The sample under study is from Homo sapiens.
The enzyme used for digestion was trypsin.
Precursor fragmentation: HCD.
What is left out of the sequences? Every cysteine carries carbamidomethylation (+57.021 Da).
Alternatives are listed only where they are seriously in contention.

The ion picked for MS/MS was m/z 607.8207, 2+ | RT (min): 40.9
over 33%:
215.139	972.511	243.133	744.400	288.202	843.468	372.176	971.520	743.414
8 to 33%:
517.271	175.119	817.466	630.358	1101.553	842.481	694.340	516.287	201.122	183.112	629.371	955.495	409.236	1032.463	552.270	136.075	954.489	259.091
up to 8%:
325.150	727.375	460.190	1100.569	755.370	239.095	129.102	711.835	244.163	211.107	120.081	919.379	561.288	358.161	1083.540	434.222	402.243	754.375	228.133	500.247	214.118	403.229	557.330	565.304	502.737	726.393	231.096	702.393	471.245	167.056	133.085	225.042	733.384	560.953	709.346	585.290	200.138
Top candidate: LEEVNLNN[Deamidated]IR (confidence 95%)
Mods: deamidation on N8 | Error: -2.8 ppm | Source protein: Tropomodulin-1 (TMOD1, P28289) | Residues: 197-206 | Taxon: Homo sapiens | Observed mass: 1213.627 Da | Order not shown by the fragments: none
Fragment assignments: {"y1 +R": 175.119, "y2 +I": 288.202, "y3 +N[Deamidated]": 403.229, "y4 +N": 517.271, "y5 +L": 630.358, "y6 +N": 744.400, "y7 +V": 843.468, "y8 +E": 972.511, "y9 +E": 1101.553, "b2 +LE": 243.133, "b3 +E": 372.176, "b4 +V": 471.245, "b5 +N": 585.290, "y4-NH3": 500.247, "y6-NH3": 727.375, "y8-H2O": 954.489, "y8-NH3": 955.495, "y9-H2O": 1083.540, "a2": 215.139, "NL-CO internal": 200.138, "VN internal": 214.118, "NL internal": 228.133, "EE-CO internal": 231.096, "EE internal": 259.091, "EEV internal": 358.161}